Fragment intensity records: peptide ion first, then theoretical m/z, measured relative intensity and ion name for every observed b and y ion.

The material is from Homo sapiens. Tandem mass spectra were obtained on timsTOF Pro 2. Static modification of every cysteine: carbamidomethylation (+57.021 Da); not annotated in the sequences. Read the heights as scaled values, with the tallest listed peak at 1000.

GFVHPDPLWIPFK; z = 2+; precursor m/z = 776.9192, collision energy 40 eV
[441.224,1000] [b(4)]
[391.234,950] [y(3)]
[1162.604,657] [b(10)]
[504.318,616] [y(4)]
[900.534,596] [y(7)]
[1112.614,495] [y(9)]
[863.441,475] [b(8)]
[538.277,434] [b(5)]
[653.304,404] [b(6)]
[1049.520,333] [b(9)]
[294.181,252] [y(2)]
[304.166,111] [b(3)]
[1259.657,111] [b(11)]

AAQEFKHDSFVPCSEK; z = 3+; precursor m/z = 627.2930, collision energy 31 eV
[620.271,1000] [y(5)]
[523.218,439] [y(4)]
[507.736,361] [b(9)(2+)]
[805.369,300] [y(13)(2+)]
[464.220,267] [b(8)(2+)]
[603.266,256] [y(10)(2+)]
[719.339,256] [y(6)]
[400.183,233] [b(4)]
[1161.532,228] [b(10)]
[869.399,150] [y(14)(2+)]
[630.804,139] [b(11)(2+)]
[271.140,128] [b(3)]
[363.187,128] [y(3)]
[547.251,117] [b(5)]
[1205.526,117] [y(10)]
[1609.732,117] [y(13)]
[866.408,67] [y(7)]
[581.270,56] [b(10)(2+)]

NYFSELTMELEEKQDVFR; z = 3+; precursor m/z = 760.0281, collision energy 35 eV
[927.451,1000] [y(15)(2+)]
[536.283,981] [y(4)]
[792.436,889] [y(6)]
[712.348,871] [y(11)(2+)]
[819.414,778] [y(13)(2+)]
[1000.985,556] [y(16)(2+)]
[425.182,481] [b(3)]
[664.341,444] [y(5)]
[461.243,204] [y(7)(2+)]
[762.872,204] [y(12)(2+)]
[883.935,204] [y(14)(2+)]